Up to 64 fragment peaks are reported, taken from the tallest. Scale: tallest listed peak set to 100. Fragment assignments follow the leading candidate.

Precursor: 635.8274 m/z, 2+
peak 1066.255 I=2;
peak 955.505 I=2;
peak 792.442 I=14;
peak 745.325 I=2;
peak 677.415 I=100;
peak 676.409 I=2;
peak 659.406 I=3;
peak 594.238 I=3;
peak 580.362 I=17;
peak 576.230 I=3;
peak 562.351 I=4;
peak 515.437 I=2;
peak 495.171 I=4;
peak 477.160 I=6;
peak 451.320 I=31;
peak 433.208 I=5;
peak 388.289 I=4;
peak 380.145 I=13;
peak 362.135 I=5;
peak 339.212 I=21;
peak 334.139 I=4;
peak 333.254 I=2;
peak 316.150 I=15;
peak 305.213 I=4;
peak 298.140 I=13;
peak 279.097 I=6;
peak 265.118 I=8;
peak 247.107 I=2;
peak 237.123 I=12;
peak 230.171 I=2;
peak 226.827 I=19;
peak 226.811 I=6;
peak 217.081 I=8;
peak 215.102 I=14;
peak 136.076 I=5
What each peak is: Y immonium 136.08, b_2 215.10, DT internal 217.08, TY-28 internal 237.12, TY-18 internal 247.11, TY internal 265.12, YD internal 279.10, b_3-18 298.14, tag ion 305.21, b_3 316.15, DTY-18 internal 362.14, DTY internal 380.15, y_1 451.32, DTYD internal 495.17, y_2-18 562.35, b_5-18 576.23, y_2 580.36, b_5 594.24, y_3-18 659.41, y_3 677.42, y_4 792.44, y_5 955.51
Peptide: VDTYDPEK[+304.2071], secure
Mods: a TMTpro tag on K8
Calculated mass: 1269.6413 Da
Intensity explained: 79%
Bonds covered: 6 of 7
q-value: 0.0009
Protein: TonB-dependent receptor (Bd1572, Q6MMQ4)
Species: Bdellovibrio bacteriovorus
Neutral mass: 1269.640 Da
Order taken from the database: V1-D2

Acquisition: Protease for the digest: trypsin. Acquired on Orbitrap Fusion Lumos.